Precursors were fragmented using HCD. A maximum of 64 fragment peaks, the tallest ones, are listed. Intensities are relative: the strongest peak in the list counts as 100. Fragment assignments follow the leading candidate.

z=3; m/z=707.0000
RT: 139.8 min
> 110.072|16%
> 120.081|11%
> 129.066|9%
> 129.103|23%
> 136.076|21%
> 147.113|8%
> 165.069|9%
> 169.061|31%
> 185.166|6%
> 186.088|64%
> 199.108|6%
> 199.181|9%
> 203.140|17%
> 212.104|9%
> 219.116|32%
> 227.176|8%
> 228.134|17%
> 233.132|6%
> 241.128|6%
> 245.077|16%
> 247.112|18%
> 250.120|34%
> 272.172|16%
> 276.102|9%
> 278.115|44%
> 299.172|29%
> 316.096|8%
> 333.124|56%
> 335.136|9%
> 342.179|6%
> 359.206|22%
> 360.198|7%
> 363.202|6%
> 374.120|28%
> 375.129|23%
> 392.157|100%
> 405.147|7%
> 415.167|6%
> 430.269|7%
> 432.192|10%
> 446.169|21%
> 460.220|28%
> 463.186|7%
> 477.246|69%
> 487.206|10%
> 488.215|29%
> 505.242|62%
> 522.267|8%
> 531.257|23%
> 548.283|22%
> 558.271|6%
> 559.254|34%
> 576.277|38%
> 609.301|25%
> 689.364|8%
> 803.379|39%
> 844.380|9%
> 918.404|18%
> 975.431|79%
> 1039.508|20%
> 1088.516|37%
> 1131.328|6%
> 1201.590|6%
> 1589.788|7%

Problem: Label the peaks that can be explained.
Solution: y2 = 272.172; y3 = 359.206; y4 = 522.267; y5 = 609.301; y7 = 803.379; y9 = 975.431; y9^2 = 488.215; y10 = 1088.516; b2 = 186.088; b3 = 333.124; b4 = 432.192; b11 = 1201.590; y3-17 = 342.179; y4-17 = 505.242; b2-17 = 169.061; b3-17 = 316.096; b4-17 = 415.167; LL-28 internal = 199.181; M[Oxidation]V-28 internal = 219.116; LL internal = 227.176; DE internal = 245.077; M[Oxidation]V internal = 247.112; QM[Oxidation] internal = 276.102; M[Oxidation]VI internal = 360.198; DEE internal = 374.120; IDEE internal = 487.206; Imm-H = 110.072; Imm-Y = 136.076

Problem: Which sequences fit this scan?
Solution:
1. GQM[Oxidation]VIDEELLGDGHSYSPR (prob. 0.99)

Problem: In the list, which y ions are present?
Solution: y2, y3, y4, y5, y7, y9 and y10.

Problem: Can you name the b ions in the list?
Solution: b2, b3, b4 and b11.

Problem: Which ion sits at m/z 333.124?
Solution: m/z 333.124, ion b3, the first 3 residues (GQM), charge 1+.

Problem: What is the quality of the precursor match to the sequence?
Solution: Theoretical m/z 706.9969; mass error +4.4 ppm.